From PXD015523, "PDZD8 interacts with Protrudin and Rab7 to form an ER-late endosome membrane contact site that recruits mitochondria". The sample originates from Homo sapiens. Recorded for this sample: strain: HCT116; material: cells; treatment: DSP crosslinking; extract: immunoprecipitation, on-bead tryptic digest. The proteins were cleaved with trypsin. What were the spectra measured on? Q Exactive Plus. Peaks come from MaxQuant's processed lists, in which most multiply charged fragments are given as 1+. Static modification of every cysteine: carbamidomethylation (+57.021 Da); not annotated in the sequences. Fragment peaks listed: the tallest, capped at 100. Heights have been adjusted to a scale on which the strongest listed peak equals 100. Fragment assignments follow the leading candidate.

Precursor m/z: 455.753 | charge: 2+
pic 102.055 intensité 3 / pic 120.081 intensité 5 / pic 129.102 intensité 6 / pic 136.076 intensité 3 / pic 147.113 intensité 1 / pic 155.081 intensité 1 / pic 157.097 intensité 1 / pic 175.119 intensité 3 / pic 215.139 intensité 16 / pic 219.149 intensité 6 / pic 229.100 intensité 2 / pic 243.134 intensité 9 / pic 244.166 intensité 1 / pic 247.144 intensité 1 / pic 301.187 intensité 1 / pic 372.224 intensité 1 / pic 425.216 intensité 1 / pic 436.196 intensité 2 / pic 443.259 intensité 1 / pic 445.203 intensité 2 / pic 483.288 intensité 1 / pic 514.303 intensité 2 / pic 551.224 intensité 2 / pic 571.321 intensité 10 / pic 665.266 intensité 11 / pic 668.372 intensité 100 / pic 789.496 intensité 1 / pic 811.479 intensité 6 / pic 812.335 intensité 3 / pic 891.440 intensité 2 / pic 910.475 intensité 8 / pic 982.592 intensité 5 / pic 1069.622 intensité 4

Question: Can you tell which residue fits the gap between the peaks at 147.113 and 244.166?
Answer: Taking the difference yields 97.053, in agreement with proline (P), residue mass 97.053.

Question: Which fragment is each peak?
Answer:
147.113	y1+ +K
244.166	y2+ +P
301.187	y3+ +G
372.224	y4+ +A
443.259	y5+ +A
514.303	y6+ +A
571.321	y7+ +G
668.372	y8+ +P
243.134	b2+ +LE
129.102	y1-H2O+
215.139	a2+
155.081	internal PG
425.216	internal PGAAAG
102.055	imm E

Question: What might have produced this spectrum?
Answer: LEPGAAAGPK (near certain)

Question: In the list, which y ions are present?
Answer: y1, y2, y3, y4, y5, y6, y7 and y8.

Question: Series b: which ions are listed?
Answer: b2.

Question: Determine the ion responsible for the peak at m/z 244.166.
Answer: That's y2+ at m/z 244.166, in other words the last 2 residues (PK), charge 1+.